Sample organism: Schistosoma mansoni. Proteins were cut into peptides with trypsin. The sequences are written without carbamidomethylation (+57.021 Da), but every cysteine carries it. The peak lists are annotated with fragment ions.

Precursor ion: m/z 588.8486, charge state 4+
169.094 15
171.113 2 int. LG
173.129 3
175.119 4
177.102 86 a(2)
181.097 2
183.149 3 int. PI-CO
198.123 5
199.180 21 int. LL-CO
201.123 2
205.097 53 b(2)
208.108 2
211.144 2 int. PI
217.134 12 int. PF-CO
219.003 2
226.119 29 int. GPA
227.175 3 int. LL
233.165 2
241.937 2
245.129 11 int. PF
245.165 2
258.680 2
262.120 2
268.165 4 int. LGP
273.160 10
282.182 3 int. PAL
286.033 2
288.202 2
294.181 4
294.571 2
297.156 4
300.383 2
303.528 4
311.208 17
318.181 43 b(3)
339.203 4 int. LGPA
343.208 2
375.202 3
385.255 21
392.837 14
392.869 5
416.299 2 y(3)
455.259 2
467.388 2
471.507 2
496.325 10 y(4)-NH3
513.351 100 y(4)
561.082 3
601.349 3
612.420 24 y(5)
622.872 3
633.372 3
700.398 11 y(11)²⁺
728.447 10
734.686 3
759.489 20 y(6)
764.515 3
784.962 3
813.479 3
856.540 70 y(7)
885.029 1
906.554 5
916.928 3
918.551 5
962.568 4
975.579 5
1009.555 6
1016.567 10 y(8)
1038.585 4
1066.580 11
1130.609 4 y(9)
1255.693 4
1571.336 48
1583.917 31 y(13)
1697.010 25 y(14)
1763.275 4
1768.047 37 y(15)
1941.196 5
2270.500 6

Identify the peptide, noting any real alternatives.
GFLLGPALALRLNCPFVPIRK, 99%

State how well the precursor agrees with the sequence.
From the calculated m/z, 588.8489, an error of -0.5 ppm follows.

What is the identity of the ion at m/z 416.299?
The peak at m/z 416.299 belongs to y(3), i.e. the last 3 residues (IRK), charge 1+.